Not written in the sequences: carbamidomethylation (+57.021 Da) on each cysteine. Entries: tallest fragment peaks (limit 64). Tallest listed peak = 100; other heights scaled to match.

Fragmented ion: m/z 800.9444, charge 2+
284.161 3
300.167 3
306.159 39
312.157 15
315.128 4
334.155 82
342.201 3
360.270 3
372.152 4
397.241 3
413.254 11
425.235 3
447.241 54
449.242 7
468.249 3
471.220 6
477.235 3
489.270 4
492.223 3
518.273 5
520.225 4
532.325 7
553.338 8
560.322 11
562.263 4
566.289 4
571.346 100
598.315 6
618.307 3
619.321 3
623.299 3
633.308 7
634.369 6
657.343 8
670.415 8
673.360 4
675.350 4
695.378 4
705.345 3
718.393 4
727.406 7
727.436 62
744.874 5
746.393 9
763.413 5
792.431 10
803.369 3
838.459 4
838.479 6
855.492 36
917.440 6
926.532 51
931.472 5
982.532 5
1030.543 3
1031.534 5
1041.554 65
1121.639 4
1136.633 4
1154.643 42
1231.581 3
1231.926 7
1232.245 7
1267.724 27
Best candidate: FWLIDAQGVPDVLK
How sure: 50%
Next best: FWLIDAQGVPDVIK, 50%
What each peak is under the best match:
a2+ 306.159
int VPD 312.157
int DAQ 315.128
b2+ 334.155
int LID 342.201
int DAQG 372.152
int WLI 413.254
b3+ 447.241
y5-H2O+ 553.338
b4+ 560.322
y5+ 571.346
y12++ 634.369
b5-H2O+ 657.343
y6+ 670.415
b5+ 675.350
y13-H2O++ 718.393
y13++ 727.406
y7+ 727.436
b6+ 746.393
precursor-NH3++ 792.431
y8-NH3+ 838.459
y8+ 855.492
y9+ 926.532
b8+ 931.472
b9+ 1030.543
y10+ 1041.554
y11-H2O+ 1136.633
y11+ 1154.643
y12+ 1267.724

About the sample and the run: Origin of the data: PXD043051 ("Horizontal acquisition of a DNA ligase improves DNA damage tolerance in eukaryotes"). Taxon: Adineta vaga. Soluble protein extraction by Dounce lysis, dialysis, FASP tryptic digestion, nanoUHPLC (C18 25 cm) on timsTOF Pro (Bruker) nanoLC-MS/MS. Conditions of this sample: material: whole animal soluble protein extract. Digestion was done with trypsin. Instrument | timsTOF Pro.